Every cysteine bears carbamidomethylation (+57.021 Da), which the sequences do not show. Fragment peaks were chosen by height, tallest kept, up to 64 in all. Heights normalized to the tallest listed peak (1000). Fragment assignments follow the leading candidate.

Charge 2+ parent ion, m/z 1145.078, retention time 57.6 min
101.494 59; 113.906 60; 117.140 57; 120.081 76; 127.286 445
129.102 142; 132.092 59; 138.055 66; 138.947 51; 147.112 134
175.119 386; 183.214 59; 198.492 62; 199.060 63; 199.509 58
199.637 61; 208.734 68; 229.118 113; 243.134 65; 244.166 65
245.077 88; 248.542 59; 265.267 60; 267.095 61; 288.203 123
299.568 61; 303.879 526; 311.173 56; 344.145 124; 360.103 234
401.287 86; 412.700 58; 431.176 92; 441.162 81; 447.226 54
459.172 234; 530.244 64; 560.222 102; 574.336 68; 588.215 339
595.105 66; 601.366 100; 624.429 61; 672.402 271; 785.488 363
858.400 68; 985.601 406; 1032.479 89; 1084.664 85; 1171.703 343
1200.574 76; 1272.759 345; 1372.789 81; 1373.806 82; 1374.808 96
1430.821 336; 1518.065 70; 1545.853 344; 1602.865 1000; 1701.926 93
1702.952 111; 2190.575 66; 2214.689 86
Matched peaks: 175.119 -> y(1), 229.118 -> b(2), 243.134 -> internal EL, 245.077 -> internal Q[+0.9840]D, 288.203 -> y(2), 344.145 -> b(3), 360.103 -> internal Q[+0.9840]DD, 401.287 -> y(3), 431.176 -> a(4), 441.162 -> b(4)-H2O, 459.172 -> b(4), 560.222 -> a(5), 588.215 -> b(5), 601.366 -> y(5), 672.402 -> y(6), 785.488 -> y(7), 985.601 -> y(9), 1084.664 -> y(10), 1171.703 -> y(11), 1272.759 -> y(12), 1373.806 -> y(13), 1374.808 -> y(13) iso1, 1430.821 -> y(14), 1545.853 -> y(15), 1602.865 -> y(16), 1701.926 -> y(17)
Best candidate: VQ[+0.9840]DDEVGDGTTSVTVLAAELLR
Confidence: secure, 98%
Alternatives: none close
Theoretical neutral mass: 2288.1384 Da
Matched intensity: 63%
Bond coverage: 18 of 21
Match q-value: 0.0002
Protein: T-complex protein 1 subunit beta (CCT2, P78371)
Position in protein: 90-111
Taxon: Homo sapiens
Neutral mass: 2288.141 Da

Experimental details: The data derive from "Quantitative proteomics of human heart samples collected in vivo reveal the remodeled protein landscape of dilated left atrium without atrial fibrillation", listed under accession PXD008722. The sample originates from Homo sapiens. Recorded for this sample: material: right atrium biopsy; clinical group: mitral valve regurgitation; fraction: 12. Proteins were proteolysed with trypsin. Acquisition details: instrument Q Exactive, fragmentation HCD.